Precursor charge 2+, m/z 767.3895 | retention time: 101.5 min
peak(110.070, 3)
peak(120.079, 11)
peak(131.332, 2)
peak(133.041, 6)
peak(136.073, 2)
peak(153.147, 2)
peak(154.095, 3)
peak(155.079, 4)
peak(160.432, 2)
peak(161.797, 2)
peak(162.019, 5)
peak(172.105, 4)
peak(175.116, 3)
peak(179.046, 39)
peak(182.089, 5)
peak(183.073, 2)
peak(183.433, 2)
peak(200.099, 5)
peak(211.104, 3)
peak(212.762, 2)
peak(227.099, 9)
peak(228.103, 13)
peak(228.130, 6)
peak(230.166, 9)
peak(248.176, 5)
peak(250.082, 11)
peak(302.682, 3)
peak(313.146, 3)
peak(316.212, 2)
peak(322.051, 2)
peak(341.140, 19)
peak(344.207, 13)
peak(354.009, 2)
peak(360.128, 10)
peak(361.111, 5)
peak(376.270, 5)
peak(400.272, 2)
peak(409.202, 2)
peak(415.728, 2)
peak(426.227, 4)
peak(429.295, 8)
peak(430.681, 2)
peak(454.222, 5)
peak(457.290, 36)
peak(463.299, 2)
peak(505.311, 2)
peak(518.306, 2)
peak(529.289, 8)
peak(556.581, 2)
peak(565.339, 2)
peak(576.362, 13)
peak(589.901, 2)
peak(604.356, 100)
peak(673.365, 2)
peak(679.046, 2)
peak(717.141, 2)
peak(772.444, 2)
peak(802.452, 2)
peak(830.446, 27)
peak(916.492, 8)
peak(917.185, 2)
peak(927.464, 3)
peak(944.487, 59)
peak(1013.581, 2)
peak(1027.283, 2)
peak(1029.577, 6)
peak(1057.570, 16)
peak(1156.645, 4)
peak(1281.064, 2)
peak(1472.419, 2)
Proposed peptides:
#1 (+229.16)-NLFPENLVQAC(+57.02) (99%)
Molecular formula: C65[13C]4H109N16[15N]O20S | Bond coverage: 9 of 10 | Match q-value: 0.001
Explained peaks:
  120.079 Imm-F
  133.041 Imm-C(cam)
  172.105 internal QA-CO
  179.046 y1
  200.099 internal QA
  227.099 internal PE
  228.130 internal NL
  230.166 tag ion
  250.082 y2
  316.212 a1
  341.140 internal PEN
  344.207 b1
  360.128 y3-H2O
  361.111 y3-NH3
  429.295 a2
  454.222 internal PENL
  457.290 b2
  576.362 a3
  604.356 b3
  802.452 a5
  830.446 b5
  916.492 a6
  927.464 b6-NH3
  944.487 b6
  1029.577 a7
  1057.570 b7
  1156.645 b8

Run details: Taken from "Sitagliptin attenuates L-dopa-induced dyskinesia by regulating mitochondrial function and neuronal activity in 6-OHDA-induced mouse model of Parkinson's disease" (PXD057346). The sample was sourced from Mus musculus. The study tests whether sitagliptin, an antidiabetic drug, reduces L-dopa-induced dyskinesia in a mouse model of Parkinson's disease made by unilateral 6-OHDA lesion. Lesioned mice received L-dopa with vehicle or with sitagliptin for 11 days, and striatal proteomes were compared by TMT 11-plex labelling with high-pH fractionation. Cleaved with trypsin. Tandem mass spectra were obtained on Orbitrap Exploris 240 by means of HCD fragmentation.